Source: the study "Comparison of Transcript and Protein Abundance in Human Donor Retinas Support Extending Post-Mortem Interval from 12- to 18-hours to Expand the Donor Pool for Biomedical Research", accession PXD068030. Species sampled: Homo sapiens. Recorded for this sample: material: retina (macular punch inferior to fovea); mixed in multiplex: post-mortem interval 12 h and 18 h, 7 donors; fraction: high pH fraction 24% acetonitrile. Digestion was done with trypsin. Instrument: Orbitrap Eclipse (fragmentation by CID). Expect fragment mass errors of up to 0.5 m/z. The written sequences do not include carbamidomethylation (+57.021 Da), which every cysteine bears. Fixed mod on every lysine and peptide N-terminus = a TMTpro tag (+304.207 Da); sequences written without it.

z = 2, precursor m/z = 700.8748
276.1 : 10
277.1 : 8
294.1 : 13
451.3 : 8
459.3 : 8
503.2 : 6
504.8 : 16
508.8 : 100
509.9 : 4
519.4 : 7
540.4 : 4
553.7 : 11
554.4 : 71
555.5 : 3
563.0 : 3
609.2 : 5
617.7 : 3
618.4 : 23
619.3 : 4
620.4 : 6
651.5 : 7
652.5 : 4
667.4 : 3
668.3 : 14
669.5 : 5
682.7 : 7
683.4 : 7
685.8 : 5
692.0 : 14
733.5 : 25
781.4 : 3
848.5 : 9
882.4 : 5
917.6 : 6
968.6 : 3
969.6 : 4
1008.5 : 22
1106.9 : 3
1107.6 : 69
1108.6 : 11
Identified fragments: y2 = 294.1, y5 = 668.3, y6 = 781.4, y7 = 882.4, b2 = 519.4, b3 = 620.4, b4 = 733.5, b5 = 848.5, b6 = 1008.5, b7 = 1107.6, y2-H2O = 276.1, prec-H2O^2 = 692.0, y5 13C = 669.5, b7 13C = 1108.6
Candidate: TLTIDCVQF
Assignment confidence: 99%
Competing matches: none
Precursor error: +0.6 ppm; Matched intensity: 40%; Bond coverage: 6 of 8; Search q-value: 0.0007; Protein match: Carnitine O-palmitoyltransferase 2, mitochondrial (CPT2, P23786); Position in protein: 440-448; Species: Homo sapiens; Precursor neutral mass: 1399.735 Da